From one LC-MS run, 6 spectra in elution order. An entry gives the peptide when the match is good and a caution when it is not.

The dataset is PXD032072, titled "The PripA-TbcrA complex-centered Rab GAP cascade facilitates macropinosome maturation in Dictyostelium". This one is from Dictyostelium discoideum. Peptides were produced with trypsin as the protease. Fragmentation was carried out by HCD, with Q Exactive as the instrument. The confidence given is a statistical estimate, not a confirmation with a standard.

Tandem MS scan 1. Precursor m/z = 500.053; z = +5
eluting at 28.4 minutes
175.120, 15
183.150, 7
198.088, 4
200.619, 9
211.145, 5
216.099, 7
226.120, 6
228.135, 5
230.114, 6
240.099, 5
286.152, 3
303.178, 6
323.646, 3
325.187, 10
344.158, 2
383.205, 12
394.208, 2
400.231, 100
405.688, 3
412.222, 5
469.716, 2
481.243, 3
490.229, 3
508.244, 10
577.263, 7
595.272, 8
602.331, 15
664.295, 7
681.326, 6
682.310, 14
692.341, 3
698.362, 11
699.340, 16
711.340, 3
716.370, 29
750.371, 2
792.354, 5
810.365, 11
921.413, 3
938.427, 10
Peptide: KYSESSQQPLNSSTGAINTTPQR via the M+2 peak
Posterior probability: 85%
Could also be: none close
Molecular formula: C103H168N32O40 | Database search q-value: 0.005 | Source protein: PH domain-containing protein DDB_G0275795 (DDB_G0275795, Q1ZXL0) | Residues the ladder does not order: K1-E4, P9-I17
Matched peaks: 175.120 [y1], 183.150 [int(PL-CO)], 198.088 [int(SQ-H2O)], 200.619 [y3^2], 211.145 [int(PL)], 216.099 [int(SQ)], 226.120 [int(QP)], 228.135 [int(LN)], 230.114 [int(TGA)], 286.152 [y2-NH3], 303.178 [y2], 325.187 [int(PLN)], 344.158 [int(SQQ)], 383.205 [y3-NH3], 400.231 [y3], 405.688 [b7^2], 412.222 [int(PLNS)], 469.716 [b8^2], 490.229 [b4-H2O], 508.244 [b4], 577.263 [b5-H2O], 595.272 [b5], 602.331 [y5], 664.295 [b6-H2O], 682.310 [b6], 698.362 [y6-H2O], 699.340 [y6-NH3], 716.370 [y6], 792.354 [b7-H2O], 810.365 [b7], 938.427 [b8]

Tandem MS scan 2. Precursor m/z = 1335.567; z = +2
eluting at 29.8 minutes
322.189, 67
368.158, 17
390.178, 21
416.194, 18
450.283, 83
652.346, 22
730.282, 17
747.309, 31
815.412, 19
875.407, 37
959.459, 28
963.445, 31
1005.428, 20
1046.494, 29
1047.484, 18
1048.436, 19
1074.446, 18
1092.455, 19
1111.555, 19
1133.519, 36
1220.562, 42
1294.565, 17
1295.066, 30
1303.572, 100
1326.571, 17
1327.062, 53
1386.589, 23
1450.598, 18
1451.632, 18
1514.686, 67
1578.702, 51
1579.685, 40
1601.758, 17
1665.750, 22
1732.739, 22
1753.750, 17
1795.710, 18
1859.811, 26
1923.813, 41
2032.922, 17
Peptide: FGANANGN[Deamidated]GNSSPNM[Oxidation]SSSGSYSDFRK
Posterior probability: 85%
Could also be: none close
Molecular formula: C108H160N34O44S | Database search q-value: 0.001 | Source protein: PH domain-containing protein DDB_G0275795 (DDB_G0275795, Q1ZXL0) | Residues the ladder does not order: F1-N4, A5-N6, G7-N8, G9-S11, P13-M15, G19-S20, S22-D23, F24-K26
Matched peaks: 390.178 [b4], 450.283 [y3], 652.346 [y5], 730.282 [b8-NH3], 747.309 [b8], 815.412 [y6], 959.459 [y8], 1046.494 [y9], 1048.436 [y20^2], 1092.455 [b12], 1133.519 [y10], 1220.562 [y11], 1303.572 [prec-CH4SO^2], 1326.571 [prec-H2O^2], 1327.062 [prec-NH3^2], 1514.686 [y14-CH4SO], 1578.702 [y14], 1665.750 [y15], 1923.813 [y18]

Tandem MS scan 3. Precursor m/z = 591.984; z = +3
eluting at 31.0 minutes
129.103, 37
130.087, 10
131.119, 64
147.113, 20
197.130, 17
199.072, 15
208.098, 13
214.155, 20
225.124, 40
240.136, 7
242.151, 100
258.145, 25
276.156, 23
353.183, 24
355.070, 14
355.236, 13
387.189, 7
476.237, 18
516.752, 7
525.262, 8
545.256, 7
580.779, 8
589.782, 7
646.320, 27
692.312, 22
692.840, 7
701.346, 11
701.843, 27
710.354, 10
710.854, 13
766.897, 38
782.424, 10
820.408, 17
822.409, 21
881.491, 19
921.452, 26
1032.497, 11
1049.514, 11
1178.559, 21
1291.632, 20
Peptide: unknown

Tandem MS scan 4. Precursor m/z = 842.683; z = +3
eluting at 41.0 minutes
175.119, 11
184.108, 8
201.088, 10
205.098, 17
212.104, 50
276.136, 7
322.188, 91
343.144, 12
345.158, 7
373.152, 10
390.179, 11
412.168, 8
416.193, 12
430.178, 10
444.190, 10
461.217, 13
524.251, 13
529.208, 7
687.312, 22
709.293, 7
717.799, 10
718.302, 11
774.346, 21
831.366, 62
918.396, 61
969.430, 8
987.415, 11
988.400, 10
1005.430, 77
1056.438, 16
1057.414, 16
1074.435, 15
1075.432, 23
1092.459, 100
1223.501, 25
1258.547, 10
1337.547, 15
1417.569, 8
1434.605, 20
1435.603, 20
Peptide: FGANANGN[Deamidated]GNSSPNMSSSGSYSDFR
Posterior probability: 50%
Could also be: FGANAN[Deamidated]GNGNSSPNMSSSGSYSDFR - 35%; FGANANGNGN[Deamidated]SSPNMSSSGSYSDFR - 10%
These differ only in where the modification sits.
Source protein: PH domain-containing protein DDB_G0275795 (DDB_G0275795, Q1ZXL0)
Matched peaks for the first candidate: 175.119 [y1], 184.108 [int(PN-CO)], 205.098 [b2], 212.104 [int(PN)], 276.136 [b3], 322.188 [y2], 343.144 [int(PNM)], 373.152 [b4-NH3], 390.179 [b4], 430.178 [int(SPNM)], 444.190 [b5-NH3], 461.217 [b5], 524.251 [y4], 687.312 [y5], 709.293 [y13-NH3^2], 717.799 [y13^2], 718.302 [y13^2 13C], 774.346 [y6], 831.366 [y7], 918.396 [y8], 987.415 [y9-H2O], 988.400 [y9-NH3], 1005.430 [y9], 1074.435 [b12-H2O], 1075.432 [y10-NH3], 1092.459 [y10], 1223.501 [y11], 1337.547 [y12], 1434.605 [y13], 1435.603 [y13 13C]

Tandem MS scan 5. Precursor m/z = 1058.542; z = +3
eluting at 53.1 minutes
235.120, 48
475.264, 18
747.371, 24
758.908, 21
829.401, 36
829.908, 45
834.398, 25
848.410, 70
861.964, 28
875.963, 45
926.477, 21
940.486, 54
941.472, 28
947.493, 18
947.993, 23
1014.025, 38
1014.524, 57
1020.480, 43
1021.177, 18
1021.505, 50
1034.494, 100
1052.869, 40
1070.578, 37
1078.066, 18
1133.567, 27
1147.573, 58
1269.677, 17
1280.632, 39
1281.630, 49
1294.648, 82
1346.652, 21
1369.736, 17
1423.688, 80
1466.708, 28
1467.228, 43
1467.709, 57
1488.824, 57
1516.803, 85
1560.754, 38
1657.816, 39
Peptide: IKELESSRPVETFPHEFLWTEE[Methyl]VNSR
Posterior probability: 20%
Could also be: IKELESSRPVETFPHEFLWTE[Methyl]EVNSR - 20%
These differ only in where the modification sits.
Matched peaks for the first candidate: 235.120 [int(PH)], 475.264 [y4], 747.371 [y6], 758.908 [b13^2], 829.401 [y13^2], 829.908 [y13^2 13C], 848.410 [y7], 875.963 [b15^2], 940.486 [b16^2], 1014.025 [b17^2], 1014.524 [b17^2 13C], 1034.494 [y8], 1052.869 [prec-NH3^3], 1147.573 [y9], 1294.648 [y10], 1369.736 [b12], 1423.688 [y11], 1466.708 [y24^2], 1516.803 [b13], 1560.754 [y12], 1657.816 [y13]

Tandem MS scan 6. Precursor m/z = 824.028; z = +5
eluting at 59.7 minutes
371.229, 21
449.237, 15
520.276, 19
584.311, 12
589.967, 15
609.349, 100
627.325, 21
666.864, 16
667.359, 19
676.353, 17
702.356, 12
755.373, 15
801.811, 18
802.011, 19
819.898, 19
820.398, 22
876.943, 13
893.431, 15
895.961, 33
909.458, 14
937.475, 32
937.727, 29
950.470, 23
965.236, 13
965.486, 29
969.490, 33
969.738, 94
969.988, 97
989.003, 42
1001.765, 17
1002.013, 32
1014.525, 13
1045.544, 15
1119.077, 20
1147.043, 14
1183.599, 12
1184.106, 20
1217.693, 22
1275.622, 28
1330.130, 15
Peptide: IKELESSRPVETFPHEFLWTEEVN[Deamidated]SRDLLIASQSK
Posterior probability: 90%
Could also be: none close
Molecular formula: C184H287N47O60 | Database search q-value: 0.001 | Source protein: PH domain-containing protein DDB_G0275795 (DDB_G0275795, Q1ZXL0) | Residues the ladder does not order: I1-E3, L4-H15, T20-V23, S25-I30, S32-K35
Matched peaks: 371.229 [b3], 449.237 [y4], 520.276 [y5], 584.311 [b15^3], 609.349 [y11^2], 627.325 [b16^3], 666.864 [y12^2], 676.353 [b17^3], 895.961 [y16^2], 989.003 [y17^2], 1045.544 [y18^2], 1119.077 [y19^2], 1183.599 [y20^2], 1184.106 [y20^2 13C], 1217.693 [y11]